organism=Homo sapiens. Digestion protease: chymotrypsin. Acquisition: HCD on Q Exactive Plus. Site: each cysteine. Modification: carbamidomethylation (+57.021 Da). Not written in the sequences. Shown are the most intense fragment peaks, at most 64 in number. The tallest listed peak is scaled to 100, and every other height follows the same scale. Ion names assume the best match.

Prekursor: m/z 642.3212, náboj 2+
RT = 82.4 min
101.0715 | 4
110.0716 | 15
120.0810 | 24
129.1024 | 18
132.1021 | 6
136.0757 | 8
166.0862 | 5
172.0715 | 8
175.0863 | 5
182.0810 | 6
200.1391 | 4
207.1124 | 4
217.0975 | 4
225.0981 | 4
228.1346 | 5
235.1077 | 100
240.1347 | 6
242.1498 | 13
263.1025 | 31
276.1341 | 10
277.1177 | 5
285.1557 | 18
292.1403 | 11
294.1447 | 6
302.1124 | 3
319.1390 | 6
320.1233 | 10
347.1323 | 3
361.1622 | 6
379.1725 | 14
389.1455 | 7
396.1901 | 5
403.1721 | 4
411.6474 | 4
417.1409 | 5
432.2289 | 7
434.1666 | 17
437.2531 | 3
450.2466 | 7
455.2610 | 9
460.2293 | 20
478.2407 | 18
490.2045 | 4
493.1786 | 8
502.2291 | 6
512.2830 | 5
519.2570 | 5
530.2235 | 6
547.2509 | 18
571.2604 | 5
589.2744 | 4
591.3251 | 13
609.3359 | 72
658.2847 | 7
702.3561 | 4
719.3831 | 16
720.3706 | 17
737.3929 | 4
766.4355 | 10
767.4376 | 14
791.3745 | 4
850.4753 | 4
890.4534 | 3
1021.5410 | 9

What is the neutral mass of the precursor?
1282.628 Da, i.e. (m/z − 1.00728) × 2.

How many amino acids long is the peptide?
12 residues in total.

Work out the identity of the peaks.
- 101.0715: immonium Q
- 110.0716: immonium H
- 120.0810: immonium F
- 132.1021: y1
- 172.0715: int GN
- 200.1391: int NL-28
- 225.0981: int HS
- 228.1346: int NL
- 235.1077: a2
- 242.1498: int LQ
- 263.1025: b2
- 285.1557: int GNL
- 292.1403: int PGH
- 302.1124: b3-18
- 319.1390: int FGN
- 320.1233: b3
- 379.1725: int PGHS
- 417.1409: b4-17
- 434.1666: b4
- 437.2531: y4-18
- 455.2610: y4
- 478.2407: int PGHSV
- 512.2830: y5
- 519.2570: a5
- 530.2235: b5-17
- 547.2509: b5
- 591.3251: y6-18
- 609.3359: y6
- 658.2847: b6-17
- 719.3831: y7-18
- 720.3706: y7-17
- 737.3929: y7
- 850.4753: y8
- 1021.5410: y10

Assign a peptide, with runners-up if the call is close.
DFGNLQPGHSVL
Estimated confidence: 99%

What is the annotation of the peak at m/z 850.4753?
The ion y8 gives the peak at m/z 850.4753; it corresponds to the last 8 residues (LQPGHSVL), charge 1+.